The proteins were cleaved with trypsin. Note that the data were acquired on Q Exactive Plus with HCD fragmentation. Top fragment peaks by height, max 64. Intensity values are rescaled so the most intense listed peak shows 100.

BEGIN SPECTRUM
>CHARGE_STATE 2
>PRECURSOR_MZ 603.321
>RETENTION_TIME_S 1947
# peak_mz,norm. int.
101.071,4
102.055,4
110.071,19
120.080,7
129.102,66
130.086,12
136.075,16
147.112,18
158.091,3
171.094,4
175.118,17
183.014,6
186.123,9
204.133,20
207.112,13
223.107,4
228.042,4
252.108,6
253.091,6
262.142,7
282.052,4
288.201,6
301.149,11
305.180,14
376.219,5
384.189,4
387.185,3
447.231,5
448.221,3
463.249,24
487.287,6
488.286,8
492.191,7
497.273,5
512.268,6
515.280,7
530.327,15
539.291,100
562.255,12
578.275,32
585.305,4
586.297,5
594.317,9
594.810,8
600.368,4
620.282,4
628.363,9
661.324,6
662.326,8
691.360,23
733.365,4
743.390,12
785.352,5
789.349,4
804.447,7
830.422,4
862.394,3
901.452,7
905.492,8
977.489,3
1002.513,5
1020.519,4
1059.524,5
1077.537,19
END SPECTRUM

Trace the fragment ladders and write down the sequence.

The precursor has m/z 603.321 and charge 2+, which gives a neutral mass of 1204.627 Da.

y series (read from the C-terminus; start 19.018, water plus a proton):
y1 147.112: +128.094 = K
y2 204.133: +57.021 = G
y3 305.180: +101.047 = T
y4 376.219: +71.039 = A
y5 463.249: +87.030 = S
y6 578.275: +115.026 = tentatively D
y7 691.360: +113.085 = L/I
y8 804.447: +113.087 = L/I
y9 905.492: +101.045 = T
y10 1020.519: +115.027 = D
y11 1077.537: +57.018 = G
Gap from the last y ion to MH+: 128.10 = K

Reading from the N-terminal end, the b series starts at a proton (1.007):
b2 186.123: +185.116 = a gap that may be G + K (this step gives no order)
b3 301.149: +115.026 = D
b5 515.280: +214.131 = a gap that may be L/I + T (this step gives no order)
b6 628.363: +113.083 = L/I
b7 743.390: +115.027 = tentatively D
b8 830.422: +87.032 = S
b9 901.452: +71.030 = A
b10 1002.513: +101.061 = T
b11 1059.524: +57.011 = G
Going from the last b ion to the whole peptide (MH+ minus water): 128.10 = K

From these steps alone: KGDTLL{115.027}SATGK. I and L are not distinguished.

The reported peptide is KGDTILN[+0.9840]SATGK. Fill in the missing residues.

115.027 Da is N[+0.9840], whose residues add up to 115.027.
The peptide's calculated mass is 1204.630 Da.

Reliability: 0.99
Interpreted peaks:
- y1-H2O, 129.102
- y1-NH3, 130.086
- y1, 147.112
- b2, 186.123
- y2, 204.133
- b3, 301.149
- y3, 305.180
- y4, 376.219
- b4-H2O, 384.189
- internal GDTI, 387.185
- y5, 463.249
- a5, 487.287
- b5-H2O, 497.273
- b5, 515.280
- y6, 578.275
- p-H2O++, 594.317
- p-NH3++, 594.810
- a6, 600.368
- b6, 628.363
- y7, 691.360
- b7, 743.390
- y8, 804.447
- b8, 830.422
- b9, 901.452
- y9, 905.492
- b10, 1002.513
- y10, 1020.519
- b11, 1059.524
- y11, 1077.537